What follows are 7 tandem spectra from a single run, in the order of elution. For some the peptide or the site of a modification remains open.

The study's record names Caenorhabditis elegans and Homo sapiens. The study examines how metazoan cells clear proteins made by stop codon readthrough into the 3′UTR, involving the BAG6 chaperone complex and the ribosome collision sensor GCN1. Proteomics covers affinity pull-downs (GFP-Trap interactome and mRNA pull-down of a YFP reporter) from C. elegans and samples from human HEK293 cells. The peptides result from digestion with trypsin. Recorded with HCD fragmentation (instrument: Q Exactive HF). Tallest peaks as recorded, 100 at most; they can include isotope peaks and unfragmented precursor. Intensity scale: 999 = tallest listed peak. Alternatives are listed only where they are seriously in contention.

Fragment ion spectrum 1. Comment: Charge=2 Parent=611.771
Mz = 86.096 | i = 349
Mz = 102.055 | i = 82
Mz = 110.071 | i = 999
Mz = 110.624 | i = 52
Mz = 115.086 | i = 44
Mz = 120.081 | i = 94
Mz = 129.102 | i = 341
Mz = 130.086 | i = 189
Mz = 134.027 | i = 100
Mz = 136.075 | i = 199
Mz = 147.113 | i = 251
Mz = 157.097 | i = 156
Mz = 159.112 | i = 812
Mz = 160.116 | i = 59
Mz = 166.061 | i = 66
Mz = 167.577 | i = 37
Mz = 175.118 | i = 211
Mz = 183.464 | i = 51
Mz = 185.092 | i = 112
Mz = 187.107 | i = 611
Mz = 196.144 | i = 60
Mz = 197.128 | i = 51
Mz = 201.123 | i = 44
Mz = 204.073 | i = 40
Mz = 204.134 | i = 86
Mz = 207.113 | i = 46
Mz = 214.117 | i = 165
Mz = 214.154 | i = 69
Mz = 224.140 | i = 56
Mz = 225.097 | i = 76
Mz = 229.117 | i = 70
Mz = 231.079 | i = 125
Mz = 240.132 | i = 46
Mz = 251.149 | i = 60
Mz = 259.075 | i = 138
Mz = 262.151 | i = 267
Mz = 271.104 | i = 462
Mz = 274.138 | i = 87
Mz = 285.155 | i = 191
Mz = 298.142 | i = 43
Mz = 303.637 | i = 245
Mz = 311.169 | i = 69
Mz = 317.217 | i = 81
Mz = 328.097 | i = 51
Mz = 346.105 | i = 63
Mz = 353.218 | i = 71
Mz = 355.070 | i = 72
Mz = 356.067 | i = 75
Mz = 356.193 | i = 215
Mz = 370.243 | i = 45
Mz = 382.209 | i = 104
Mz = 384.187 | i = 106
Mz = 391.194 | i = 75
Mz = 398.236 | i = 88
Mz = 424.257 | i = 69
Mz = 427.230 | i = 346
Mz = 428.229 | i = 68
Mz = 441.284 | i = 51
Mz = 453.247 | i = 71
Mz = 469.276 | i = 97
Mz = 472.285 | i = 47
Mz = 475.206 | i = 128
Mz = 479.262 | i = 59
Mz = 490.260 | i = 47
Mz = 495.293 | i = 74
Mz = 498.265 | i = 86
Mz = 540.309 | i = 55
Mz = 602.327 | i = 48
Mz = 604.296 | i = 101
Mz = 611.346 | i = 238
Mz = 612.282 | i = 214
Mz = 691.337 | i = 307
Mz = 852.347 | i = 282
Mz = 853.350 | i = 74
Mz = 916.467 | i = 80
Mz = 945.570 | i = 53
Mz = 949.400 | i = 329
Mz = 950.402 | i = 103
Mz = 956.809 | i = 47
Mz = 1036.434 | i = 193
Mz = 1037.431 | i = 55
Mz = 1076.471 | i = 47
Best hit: SVSPC(+57.02)SN(+0.98)VESR (probable)
Peak annotations:
ion	m/z
imm E	102.06
a(2)+	159.11
a(2)+ iso1	160.12
y(1)+	175.12
b(2)+	187.11
y(2)+	262.15
b(3)+	274.14
y(3)+	391.19
y(8)++	475.21
y(4)+	490.26
y(7)+	852.35
y(7)+ iso1	853.35
y(8)+	949.40
y(8)+ iso1	950.40
y(9)+	1036.43
y(9)+ iso1	1037.43

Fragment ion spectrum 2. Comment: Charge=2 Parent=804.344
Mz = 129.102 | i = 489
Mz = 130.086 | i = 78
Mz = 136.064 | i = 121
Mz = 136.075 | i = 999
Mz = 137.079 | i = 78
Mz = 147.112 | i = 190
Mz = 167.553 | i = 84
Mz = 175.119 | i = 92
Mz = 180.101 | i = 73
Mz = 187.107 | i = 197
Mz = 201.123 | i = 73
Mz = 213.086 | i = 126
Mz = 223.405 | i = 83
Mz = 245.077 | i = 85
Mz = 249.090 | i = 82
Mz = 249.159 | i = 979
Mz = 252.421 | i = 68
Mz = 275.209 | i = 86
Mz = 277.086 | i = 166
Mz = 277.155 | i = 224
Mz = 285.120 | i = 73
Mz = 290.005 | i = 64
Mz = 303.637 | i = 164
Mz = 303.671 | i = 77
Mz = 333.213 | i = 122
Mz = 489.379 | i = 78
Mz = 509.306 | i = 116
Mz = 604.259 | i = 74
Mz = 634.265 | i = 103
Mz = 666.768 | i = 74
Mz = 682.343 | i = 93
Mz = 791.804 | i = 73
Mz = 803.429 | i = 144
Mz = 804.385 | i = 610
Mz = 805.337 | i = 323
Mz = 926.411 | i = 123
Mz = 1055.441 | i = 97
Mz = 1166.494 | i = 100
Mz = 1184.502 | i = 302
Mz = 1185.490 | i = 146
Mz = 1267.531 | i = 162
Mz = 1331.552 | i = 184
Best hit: YLM(+15.99)EEDEDAYK(+58.01)K (possible)
Peak annotations:
ion	m/z
y(1)-H2O+	129.10
y(1)-NH3+	130.09
imm Y	136.08
imm Y iso1	137.08
y(1)+	147.11
internal ED	245.08
internal M(+15.99)E-CO	249.09
a(2)+	249.16
internal M(+15.99)E	277.09
b(2)+	277.16
y(2)+	333.21
y(5)+	682.34
y(7)+	926.41
y(8)+	1055.44
y(9)-H2O+	1166.49
y(9)+	1184.50
y(10)-CH4SO+	1267.53
y(10)+	1331.55

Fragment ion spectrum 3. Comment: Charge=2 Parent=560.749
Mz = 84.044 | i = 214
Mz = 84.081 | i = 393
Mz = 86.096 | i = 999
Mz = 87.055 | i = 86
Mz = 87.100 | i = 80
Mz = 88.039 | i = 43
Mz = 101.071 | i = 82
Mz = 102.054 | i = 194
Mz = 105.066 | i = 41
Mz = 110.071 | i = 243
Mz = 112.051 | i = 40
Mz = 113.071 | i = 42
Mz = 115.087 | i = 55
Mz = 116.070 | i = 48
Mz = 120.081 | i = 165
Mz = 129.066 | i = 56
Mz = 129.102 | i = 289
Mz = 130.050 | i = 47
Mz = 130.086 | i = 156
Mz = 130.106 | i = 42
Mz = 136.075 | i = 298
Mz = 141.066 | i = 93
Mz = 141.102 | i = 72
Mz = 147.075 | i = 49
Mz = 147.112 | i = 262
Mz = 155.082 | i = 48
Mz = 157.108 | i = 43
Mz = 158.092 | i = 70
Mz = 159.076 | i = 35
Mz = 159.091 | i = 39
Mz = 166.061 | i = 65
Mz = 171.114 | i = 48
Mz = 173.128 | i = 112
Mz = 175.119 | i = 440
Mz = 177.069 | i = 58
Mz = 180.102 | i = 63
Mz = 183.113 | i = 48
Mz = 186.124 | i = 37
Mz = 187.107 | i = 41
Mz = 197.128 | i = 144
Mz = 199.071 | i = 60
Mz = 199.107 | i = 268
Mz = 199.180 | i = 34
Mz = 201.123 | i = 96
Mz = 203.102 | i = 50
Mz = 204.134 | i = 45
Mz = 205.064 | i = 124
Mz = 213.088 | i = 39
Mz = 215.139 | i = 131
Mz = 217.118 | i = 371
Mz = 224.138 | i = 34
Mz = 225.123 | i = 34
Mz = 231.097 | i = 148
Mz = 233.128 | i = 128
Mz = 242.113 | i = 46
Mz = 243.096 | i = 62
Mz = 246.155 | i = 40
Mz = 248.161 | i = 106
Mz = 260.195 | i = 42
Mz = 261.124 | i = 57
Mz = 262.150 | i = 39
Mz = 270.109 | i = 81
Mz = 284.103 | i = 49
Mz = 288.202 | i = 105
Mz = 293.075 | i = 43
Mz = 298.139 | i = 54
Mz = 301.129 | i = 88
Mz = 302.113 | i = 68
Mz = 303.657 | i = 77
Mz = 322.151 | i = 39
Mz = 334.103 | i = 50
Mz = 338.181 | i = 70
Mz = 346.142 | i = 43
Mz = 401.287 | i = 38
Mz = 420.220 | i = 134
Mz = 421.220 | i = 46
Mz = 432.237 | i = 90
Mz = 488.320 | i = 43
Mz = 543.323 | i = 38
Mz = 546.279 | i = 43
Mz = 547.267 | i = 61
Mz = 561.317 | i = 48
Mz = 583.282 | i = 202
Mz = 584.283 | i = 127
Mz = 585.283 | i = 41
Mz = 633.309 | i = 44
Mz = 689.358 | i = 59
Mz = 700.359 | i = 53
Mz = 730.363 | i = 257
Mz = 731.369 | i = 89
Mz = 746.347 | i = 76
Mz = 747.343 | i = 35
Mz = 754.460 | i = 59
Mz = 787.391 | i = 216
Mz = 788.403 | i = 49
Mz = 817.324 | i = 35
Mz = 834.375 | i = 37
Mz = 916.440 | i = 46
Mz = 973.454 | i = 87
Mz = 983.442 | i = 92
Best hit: M(+15.99)GESD(-18.01)DSILR (possible); M(+15.99)GESDD(-18.01)SILR (possible)
Same sequence; the site is what is uncertain.
Peak annotations for the leading candidate:
ion	m/z
imm E-H2O	84.04
imm L/I	86.10
imm L/I iso1	87.10
imm D	88.04
imm E	102.05
b(2)-CH4SO+	141.07
y(1)-H2O+	157.11
y(1)-NH3+	158.09
y(1)+	175.12
a(2)+	177.07
b(2)+	205.06
b(3)-CH4SO+	270.11
y(2)+	288.20
b(3)+	334.10
y(3)+	401.29
y(4)+	488.32
y(6)+	700.36
y(7)+	787.39
y(8)+	916.44
y(9)+	973.45

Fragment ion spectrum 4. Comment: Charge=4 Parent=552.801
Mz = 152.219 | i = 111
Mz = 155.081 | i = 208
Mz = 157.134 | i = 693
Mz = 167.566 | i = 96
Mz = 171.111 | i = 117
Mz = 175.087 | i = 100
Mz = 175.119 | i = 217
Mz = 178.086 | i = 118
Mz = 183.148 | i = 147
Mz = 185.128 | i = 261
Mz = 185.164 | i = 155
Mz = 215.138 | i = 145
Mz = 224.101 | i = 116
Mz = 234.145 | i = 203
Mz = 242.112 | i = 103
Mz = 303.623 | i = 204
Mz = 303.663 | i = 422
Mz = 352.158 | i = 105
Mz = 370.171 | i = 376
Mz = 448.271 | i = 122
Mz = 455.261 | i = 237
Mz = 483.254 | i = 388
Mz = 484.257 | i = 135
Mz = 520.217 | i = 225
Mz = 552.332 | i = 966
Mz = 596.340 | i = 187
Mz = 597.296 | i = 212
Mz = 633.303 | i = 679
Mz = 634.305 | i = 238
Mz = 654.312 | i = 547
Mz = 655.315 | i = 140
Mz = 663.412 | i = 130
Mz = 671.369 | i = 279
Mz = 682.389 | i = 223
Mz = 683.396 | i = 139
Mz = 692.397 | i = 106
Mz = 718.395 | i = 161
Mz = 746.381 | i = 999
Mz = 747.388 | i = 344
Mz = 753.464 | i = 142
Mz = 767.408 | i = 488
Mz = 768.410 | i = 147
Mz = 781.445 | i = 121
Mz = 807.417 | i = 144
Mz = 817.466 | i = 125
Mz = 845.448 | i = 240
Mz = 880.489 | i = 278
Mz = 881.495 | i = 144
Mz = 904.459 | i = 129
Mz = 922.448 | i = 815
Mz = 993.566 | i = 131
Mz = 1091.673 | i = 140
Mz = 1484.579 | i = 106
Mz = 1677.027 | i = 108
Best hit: M(+15.99)RSELLVPGSQLILGPHESK picked at isotope +1 (confident)
Peak annotations:
ion	m/z
y(2)+	234.15
y(4)-NH3++	242.11
internal PGSQ	370.17
internal PGSQL	483.25
internal PGSQL iso1	484.26
b(4)+	520.22
internal PGSQLI	596.34
y(5)+	597.30
b(5)+	633.30
b(5)+ iso1	634.31
y(6)+	654.31
y(6)+ iso1	655.32
b(6)-CH4SO+	682.39
b(6)-CH4SO+ iso1	683.40
b(6)+	746.38
b(6)+ iso1	747.39
y(7)+	767.41
y(7)+ iso1	768.41
b(7)+	845.45
y(8)+	880.49
y(8)+ iso1	881.50
y(9)+	993.57

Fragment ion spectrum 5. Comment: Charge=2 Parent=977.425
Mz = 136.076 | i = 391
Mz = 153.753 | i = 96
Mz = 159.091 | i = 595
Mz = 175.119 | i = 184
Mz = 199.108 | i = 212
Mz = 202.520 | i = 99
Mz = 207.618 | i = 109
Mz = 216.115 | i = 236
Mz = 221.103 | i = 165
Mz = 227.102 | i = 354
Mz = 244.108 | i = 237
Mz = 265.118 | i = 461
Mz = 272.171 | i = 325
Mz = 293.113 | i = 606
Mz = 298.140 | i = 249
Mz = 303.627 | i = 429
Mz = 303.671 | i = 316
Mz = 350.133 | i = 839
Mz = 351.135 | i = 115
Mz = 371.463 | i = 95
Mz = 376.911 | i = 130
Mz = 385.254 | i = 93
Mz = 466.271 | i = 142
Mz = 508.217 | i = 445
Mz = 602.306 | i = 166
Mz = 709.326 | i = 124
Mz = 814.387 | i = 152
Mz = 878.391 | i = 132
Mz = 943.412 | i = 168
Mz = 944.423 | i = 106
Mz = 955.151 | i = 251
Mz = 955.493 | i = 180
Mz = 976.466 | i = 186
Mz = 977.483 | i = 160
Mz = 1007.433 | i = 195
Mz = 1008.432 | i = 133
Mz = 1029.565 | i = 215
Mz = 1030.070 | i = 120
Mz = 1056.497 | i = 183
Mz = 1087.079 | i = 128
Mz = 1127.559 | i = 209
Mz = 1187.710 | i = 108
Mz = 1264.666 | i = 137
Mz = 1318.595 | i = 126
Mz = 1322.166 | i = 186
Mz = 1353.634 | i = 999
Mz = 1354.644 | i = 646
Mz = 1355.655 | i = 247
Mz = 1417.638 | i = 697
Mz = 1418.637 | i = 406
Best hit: YEGWPEALEM(+15.99)EGC(+57.02)IPR picked at isotope +1 (confident)
Peak annotations:
ion	m/z
imm Y	136.08
imm W	159.09
y(1)+	175.12
internal PE-CO	199.11
internal GW-CO	216.12
internal PE	227.10
internal GW	244.11
a(2)+	265.12
y(2)+	272.17
b(2)+	293.11
internal PEA	298.14
b(3)+	350.13
b(3)+ iso1	351.14
y(3)+	385.25
y(5)+	602.31
y(12)++	709.33
y(7)-CH4SO+	814.39
y(7)+	878.39
y(8)+	1007.43
y(8)+ iso1	1008.43
y(12)+	1417.64
y(12)+ iso1	1418.64

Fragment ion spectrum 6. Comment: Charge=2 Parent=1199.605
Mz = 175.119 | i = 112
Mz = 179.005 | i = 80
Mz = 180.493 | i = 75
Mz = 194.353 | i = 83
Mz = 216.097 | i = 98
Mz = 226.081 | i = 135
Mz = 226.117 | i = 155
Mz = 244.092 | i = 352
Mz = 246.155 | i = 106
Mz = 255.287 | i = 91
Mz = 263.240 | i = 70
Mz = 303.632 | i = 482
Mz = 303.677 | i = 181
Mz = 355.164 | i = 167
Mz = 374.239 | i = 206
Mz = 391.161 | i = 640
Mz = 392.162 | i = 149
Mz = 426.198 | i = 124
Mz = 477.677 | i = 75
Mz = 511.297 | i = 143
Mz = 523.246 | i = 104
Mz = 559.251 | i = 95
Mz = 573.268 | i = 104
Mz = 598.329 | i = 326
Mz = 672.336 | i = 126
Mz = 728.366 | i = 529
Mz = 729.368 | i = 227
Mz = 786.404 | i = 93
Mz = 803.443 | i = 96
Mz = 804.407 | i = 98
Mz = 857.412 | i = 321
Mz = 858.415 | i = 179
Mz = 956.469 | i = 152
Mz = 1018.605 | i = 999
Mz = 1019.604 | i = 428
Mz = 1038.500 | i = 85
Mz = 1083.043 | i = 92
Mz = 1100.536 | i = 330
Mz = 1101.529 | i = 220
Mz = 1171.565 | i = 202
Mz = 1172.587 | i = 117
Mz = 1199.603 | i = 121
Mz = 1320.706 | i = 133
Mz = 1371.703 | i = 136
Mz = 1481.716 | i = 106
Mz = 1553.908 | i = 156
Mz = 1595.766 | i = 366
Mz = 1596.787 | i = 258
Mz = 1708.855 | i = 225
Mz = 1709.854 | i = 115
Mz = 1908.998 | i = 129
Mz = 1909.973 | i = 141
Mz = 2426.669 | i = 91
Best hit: NEFVSLIN(+0.98)C(+57.02)SSQPPLISHGIGK (possible); NEFVSLINC(+57.02)SSQ(+0.98)PPLISHGIGK (unlikely)
Same sequence; the site is what is uncertain.
Peak annotations for the leading candidate:
ion	m/z
a(2)+	216.10
b(2)-H2O+	226.08
internal QP	226.12
b(2)+	244.09
y(4)+	374.24
b(3)+	391.16
b(3)+ iso1	392.16
y(5)+	511.30
b(5)-H2O+	559.25
y(6)+	598.33
b(6)-H2O+	672.34
b(7)-NH3+	786.40
y(10)+	1018.61
y(10)+ iso1	1019.60
parent++	1199.60
y(13)+	1320.71
y(15)+	1595.77
y(16)+	1708.86
y(16)+ iso1	1709.85
y(18)+	1909.00

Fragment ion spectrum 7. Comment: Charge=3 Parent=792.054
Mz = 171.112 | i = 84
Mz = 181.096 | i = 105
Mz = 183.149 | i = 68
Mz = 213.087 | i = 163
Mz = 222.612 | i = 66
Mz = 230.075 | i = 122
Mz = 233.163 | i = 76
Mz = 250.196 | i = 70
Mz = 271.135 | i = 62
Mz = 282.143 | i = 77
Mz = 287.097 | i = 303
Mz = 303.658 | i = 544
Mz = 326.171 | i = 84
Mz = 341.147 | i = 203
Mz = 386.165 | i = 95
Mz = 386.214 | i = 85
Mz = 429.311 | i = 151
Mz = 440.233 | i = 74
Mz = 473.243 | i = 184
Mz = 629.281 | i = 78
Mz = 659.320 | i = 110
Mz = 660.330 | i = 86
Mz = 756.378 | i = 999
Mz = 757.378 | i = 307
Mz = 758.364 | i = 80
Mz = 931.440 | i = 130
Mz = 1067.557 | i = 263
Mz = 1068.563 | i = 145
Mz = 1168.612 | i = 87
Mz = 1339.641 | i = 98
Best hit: DNGVLFPDISM(+15.99)TPTIPWSPNR picked at isotope +1 (probable)
Peak annotations:
ion	m/z
internal PD	213.09
b(2)+	230.08
b(3)+	287.10
internal PDI	326.17
b(4)+	386.17
y(3)+	386.21
y(4)+	473.24
b(6)-NH3+	629.28
y(5)+	659.32
y(6)+	756.38
y(6)+ iso1	757.38
y(9)+	1067.56
y(9)+ iso1	1068.56
y(10)+	1168.61
b(13)-CH4SO+	1339.64